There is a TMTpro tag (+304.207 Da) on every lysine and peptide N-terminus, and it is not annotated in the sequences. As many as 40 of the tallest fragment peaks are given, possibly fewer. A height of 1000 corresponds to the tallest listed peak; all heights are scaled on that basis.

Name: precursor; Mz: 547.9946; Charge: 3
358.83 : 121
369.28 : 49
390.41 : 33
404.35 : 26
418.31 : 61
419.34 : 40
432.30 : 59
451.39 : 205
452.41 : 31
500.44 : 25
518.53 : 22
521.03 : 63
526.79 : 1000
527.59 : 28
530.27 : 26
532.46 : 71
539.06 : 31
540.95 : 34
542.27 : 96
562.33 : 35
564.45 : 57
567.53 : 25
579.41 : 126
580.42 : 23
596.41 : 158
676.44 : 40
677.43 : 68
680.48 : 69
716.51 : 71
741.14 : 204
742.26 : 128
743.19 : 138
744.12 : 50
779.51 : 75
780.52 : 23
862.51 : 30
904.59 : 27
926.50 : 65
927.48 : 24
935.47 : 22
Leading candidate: VYIVM(+15.99)HQK
Confidence: high, 99%
Share of listed intensity explained: 37% | Cleavages seen: 7 of 7 | Observed mass: 1640.962 Da
Identified fragments: y3^2 (358.83), b4^2 (390.41), b1 (404.35), y4^2 (432.30), y1 (451.39), y1 13C (452.41), b6^2 (532.46), precursor-H2O^3 (542.27), b2 (567.53), y2 (579.41), y2 13C (580.42), b7^2 (596.41), b3 (680.48), y3 (716.51), b4 (779.51), b4 13C (780.52), b5 (926.50), b5 13C (927.48)

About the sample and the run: Source organism: Drosophila melanogaster. Cleaved with trypsin. Acquired on Orbitrap Fusion Lumos with CID. Expect fragment mass errors of up to 0.5 m/z.